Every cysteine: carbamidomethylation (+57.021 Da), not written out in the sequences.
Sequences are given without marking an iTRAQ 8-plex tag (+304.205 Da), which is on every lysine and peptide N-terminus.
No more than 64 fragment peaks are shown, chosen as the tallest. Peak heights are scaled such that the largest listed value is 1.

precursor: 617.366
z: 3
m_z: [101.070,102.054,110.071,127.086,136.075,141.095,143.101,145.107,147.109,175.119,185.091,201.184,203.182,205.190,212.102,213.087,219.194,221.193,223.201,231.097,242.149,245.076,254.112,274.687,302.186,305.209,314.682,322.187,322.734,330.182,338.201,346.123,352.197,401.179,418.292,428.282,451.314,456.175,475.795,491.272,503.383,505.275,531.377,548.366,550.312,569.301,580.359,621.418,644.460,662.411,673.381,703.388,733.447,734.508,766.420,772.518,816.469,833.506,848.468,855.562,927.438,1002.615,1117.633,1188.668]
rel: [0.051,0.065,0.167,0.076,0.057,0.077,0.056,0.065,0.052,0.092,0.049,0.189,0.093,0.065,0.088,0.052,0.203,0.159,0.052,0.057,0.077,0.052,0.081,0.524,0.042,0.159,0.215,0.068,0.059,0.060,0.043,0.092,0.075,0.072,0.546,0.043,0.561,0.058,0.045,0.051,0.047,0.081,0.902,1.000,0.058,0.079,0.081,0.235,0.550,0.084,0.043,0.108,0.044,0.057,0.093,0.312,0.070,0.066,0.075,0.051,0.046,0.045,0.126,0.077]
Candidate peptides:
#1 LLIQTQ(+0.98)DANPK, 98%
Mods: deamidation on Q6
Formula: C68[13C]14H140N20[15N]2O25
Calculated mass: 1849.0770 Da
Matched intensity: 62%
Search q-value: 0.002
Protein: ADP/ATP translocase (PTTT1_LOCUS19544, A0A8J9X2W8)
Protein positions: 33-43
Protein's organism: Phaeodactylum tricornutum
Labelled peaks: 451.314 -> y1 +K; 548.366 -> y2 +P; 274.687 -> y2²⁺; 662.411 -> y3 +N; 733.447 -> y4 +A; 848.468 -> y5 +D; 418.292 -> b1 +L; 531.377 -> b2 +L; 644.460 -> b3 +I; 772.518 -> b4 +Q; 1002.615 -> b6 +TQ(+0.98); 1117.633 -> b7 +D; 1188.668 -> b8 +A; 855.562 -> b5-H2O; 503.383 -> a2; 212.102 -> int(NP); 213.087 -> int(TQ(+0.98)-H2O); 231.097 -> int(TQ(+0.98)); 242.149 -> int(IQ); 245.076 -> int(Q(+0.98)D); 346.123 -> int(TQ(+0.98)D); 101.070 -> imm(Q); 305.209 -> tag ion

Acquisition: Source organism: Phaeodactylum tricornutum. Conditions of this sample: material: cells. The protein sample was treated with trypsin for digestion. Run on LTQ Orbitrap Velos.